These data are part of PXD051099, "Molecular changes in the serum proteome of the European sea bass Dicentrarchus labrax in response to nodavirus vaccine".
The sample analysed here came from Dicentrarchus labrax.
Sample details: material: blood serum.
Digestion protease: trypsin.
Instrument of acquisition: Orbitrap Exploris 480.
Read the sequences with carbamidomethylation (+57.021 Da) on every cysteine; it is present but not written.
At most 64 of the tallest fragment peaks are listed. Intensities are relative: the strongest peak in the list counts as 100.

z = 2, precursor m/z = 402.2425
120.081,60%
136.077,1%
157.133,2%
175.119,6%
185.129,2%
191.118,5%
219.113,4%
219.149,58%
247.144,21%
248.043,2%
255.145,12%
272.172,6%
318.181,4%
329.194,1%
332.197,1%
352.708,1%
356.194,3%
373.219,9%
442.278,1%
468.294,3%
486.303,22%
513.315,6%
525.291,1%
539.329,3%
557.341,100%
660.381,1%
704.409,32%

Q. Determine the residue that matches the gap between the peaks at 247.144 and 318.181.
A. Gap of 71.037 observed, consistent with residue mass 71.037 for alanine (A).

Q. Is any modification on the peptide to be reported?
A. No modification to report.

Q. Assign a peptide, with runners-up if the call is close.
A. VFALTPR 99%

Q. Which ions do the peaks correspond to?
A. 175.119 [y1]; 272.172 [y2]; 373.219 [y3]; 486.303 [y4]; 557.341 [y5]; 704.409 [y6]; 352.708 [y6^2]; 247.144 [b2]; 318.181 [b3]; 255.145 [y2-NH3]; 356.194 [y3-NH3]; 468.294 [y4-H2O]; 539.329 [y5-H2O]; 219.149 [a2]; 157.133 [internal-AL-CO]; 185.129 [internal-AL]; 191.118 [internal-FA-CO]; 219.113 [internal-FA]; 332.197 [internal-FAL]; 120.081 [imm. F]

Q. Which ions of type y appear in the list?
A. y1, y2, y3, y4, y5 and y6.

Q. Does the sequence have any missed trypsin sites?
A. None.